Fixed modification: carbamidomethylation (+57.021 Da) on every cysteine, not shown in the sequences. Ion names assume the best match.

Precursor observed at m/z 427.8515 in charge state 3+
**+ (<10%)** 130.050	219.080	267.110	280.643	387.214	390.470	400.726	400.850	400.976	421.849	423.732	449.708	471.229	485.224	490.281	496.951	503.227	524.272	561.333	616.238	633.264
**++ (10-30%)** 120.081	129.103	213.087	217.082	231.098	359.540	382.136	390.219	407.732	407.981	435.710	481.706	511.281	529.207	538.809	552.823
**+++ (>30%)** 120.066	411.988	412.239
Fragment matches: 120.066 = y1 | 120.081 = imm(F) | 217.082 = a2 | 231.098 = y2-H2O | 382.136 = b3 | 421.849 = precursor-H2O+++ | 481.706 = b8++ | 529.207 = b4 | 616.238 = b5
Proposed sequence: DEHFSKM[+15.9949]AAET
Assignment confidence: 99%
Other possibilities: none in contention
Modifications: oxidation on M7 | Formula: C53H80N14O21S | Monoisotopic mass: 1280.5343 Da | Precursor error: -1.3 ppm | Intensity explained: 27% | Bonds covered: 5 of 10 | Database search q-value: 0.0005 | Measured neutral mass: 1280.533 Da | Residues whose order the peaks leave open: D1-H3, K6-A8, A9-E10

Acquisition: Protease for the digest: Asp-N. MS/MS on Orbitrap Exploris 480, fragmentation by HCD.